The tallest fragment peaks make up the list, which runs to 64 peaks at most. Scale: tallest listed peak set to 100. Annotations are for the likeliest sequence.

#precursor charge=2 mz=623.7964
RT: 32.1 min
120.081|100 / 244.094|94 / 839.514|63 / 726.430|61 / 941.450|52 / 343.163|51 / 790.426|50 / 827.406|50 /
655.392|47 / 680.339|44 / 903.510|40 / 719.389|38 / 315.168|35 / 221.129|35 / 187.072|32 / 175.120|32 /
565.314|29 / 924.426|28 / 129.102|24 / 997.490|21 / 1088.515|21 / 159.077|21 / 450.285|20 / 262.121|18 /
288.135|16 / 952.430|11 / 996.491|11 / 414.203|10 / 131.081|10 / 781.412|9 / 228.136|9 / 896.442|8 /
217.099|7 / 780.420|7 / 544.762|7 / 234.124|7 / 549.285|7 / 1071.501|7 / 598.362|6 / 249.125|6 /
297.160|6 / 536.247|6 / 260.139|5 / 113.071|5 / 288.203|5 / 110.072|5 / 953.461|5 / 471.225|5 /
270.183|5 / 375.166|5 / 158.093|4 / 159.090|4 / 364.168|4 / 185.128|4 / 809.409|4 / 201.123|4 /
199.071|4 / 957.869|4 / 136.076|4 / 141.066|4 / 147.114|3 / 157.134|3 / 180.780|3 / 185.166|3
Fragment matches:
y1 +R	175.120
y3 +FK	450.285
y4 +D	565.314
y5 +D	680.339
y6 +F	827.406
y6++	414.203
y7 +N	941.450
y7++	471.225
y8 +F	1088.515
y8++	544.762
b2 +GT	159.077
y1-NH3	158.093
y6-H2O	809.409
y7-NH3	924.426
y8-NH3	1071.501
y8-NH3++	536.247
b2-H2O	141.066
b3-H2O	288.135
a2	131.081
Imm-F	120.081
Peptide matches:
1. GTFNFDDFKR (confidence 99%)
Theoretical neutral mass: 1245.5778 Da; Precursor error: +0.3 ppm; Cleavages seen: 7 of 9; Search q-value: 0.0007; Protein match: Elongation factor 1-gamma (eEF1gamma, Q9NJH0); Precursor neutral mass: 1245.578 Da
Another precursor seems to contribute: DAGVIAGLQVM[Oxidation]R/2 at m/z 623.33, with b2 187.072, b3 244.094, b4 343.163, y4 549.285, y6 719.389, y7 790.426, y8 903.510

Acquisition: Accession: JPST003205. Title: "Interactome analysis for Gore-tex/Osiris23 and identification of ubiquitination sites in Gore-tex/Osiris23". Sample: Drosophila melanogaster. S2 cells transfected with HA- or Flag-tagged Gox; RIPA lysis; immunoprecipitation with antibody magnetic beads; digestion; nanoLC C18 with LTQ-Orbitrap Velos Pro (CID, experiment 1) or Orbitrap Eclipse with Aurora column (HCD, experiments 2-3), data-dependent. Sample conditions: strain: Schneider 2 (S2) cells; material: cultured cells; medium: Sf-900II serum-free medium. Proteins were digested with trypsin.